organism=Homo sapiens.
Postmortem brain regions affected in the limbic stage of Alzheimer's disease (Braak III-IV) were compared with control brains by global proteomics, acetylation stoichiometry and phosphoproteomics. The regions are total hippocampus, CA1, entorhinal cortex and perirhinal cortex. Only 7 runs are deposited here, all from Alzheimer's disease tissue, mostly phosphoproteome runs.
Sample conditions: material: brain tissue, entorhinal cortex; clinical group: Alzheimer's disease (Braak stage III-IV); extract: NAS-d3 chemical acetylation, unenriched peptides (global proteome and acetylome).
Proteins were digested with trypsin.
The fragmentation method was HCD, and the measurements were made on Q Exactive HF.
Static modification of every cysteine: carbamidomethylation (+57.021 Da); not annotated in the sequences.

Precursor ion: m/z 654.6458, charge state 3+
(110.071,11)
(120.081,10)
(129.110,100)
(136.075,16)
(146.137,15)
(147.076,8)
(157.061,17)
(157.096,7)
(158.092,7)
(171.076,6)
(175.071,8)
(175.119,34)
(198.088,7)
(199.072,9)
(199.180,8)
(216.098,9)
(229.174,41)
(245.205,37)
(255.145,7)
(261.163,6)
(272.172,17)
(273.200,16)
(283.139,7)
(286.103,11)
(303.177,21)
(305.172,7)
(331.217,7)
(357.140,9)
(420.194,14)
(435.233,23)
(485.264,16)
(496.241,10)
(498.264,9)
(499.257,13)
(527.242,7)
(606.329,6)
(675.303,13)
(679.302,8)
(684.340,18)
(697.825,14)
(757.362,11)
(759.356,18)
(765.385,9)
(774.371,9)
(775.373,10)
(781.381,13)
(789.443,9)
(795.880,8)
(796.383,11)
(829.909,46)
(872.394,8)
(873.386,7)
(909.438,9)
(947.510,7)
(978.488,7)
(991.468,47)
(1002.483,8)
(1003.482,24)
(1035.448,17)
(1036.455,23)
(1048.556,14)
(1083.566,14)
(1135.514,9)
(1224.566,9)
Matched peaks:
136.075 immonium Y
147.076 a2
157.061 b2-H2O
158.092 y1-NH3
175.071 b2
175.119 y1
255.145 y2-NH3
272.172 y2
286.103 b3-H2O
435.233 y3
679.302 y5
697.825 b13-H2O++
774.371 y6-H2O
781.381 y13++
829.909 y14++
Leading candidate: SSEPSQERPTALEDYPR (prob. 90%)
Molecular formula: C82H128N24O32
Precursor mass error: +1.5 ppm
Explained intensity: 25%
Cleavages seen: 7 of 16
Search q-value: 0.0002
Protein: Isoform 12 of Sorbin and SH3 domain-containing protein 1 (SORBS1, Q9BX66-12)
Location: 923-939
Species: Homo sapiens
Measured neutral mass: 1960.916 Da
Stretches of unproven order: S5-L12, E13-D14